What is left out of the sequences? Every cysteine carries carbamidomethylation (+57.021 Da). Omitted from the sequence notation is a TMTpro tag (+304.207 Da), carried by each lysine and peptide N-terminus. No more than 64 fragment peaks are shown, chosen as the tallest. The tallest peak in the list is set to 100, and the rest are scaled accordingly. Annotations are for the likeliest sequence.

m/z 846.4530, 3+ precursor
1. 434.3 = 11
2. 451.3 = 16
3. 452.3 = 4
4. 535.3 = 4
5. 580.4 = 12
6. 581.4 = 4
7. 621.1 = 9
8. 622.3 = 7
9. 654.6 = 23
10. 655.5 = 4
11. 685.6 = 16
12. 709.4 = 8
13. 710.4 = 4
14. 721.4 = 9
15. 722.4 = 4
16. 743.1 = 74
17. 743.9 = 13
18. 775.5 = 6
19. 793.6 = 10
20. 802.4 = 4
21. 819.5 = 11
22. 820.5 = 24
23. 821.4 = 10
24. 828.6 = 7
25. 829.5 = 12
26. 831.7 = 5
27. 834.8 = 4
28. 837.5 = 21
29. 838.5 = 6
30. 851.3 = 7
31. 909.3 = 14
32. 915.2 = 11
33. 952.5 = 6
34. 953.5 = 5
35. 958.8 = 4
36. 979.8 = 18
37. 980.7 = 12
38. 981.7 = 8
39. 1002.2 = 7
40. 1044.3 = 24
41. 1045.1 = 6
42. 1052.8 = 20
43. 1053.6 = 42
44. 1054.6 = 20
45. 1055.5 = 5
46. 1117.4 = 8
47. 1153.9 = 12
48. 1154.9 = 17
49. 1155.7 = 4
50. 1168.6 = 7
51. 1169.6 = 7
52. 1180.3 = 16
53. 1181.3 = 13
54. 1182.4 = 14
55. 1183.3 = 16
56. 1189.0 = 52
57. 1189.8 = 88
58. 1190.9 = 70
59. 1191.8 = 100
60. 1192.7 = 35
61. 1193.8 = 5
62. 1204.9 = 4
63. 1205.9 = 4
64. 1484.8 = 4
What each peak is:
451.3,y1
580.4,y2
709.4,y3
837.5,y4
952.5,y5
1053.6,y6
1168.6,y7
909.3,y10^2+
958.8,y11^2+
1002.2,y12^2+
1052.8,y13^2+
434.3,b1
535.3,b2
721.4,b4
621.1,b6^2+
685.6,b7^2+
1484.8,b8
743.1,b8^2+
793.6,b9^2+
851.3,b10^2+
915.2,b11^2+
979.8,b12^2+
819.5,y4-H2O
820.5,y4-NH3
452.3,y1 13C
581.4,y2 13C
710.4,y3 13C
722.4,b4 13C
821.4,y4-NH3 13C
838.5,y4 13C
953.5,y5 13C
1054.6,y6 13C
Best hit: ETSVSKEDTDQEEK
Confidence: 99%
PTMs: only the fixed ones; Error: +1.8 ppm; Bonds covered: 12 of 13; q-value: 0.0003; Precursor neutral mass: 2536.337 Da; Residues the ladder does not order: S5-K6

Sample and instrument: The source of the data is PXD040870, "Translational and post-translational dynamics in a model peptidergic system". Sample source (organism): Rattus norvegicus. The sample: strain: Sprague Dawley; material: supraoptic nucleus (neuronal cell bodies); group: treatments mixed within TMT plex: control and 48 h water deprivation; fraction: 12. Digestion enzyme: trypsin. The peptide ions were fragmented by CID; the mass spectrometer was Orbitrap Fusion Lumos. Fragment tolerance: 0.5 m/z.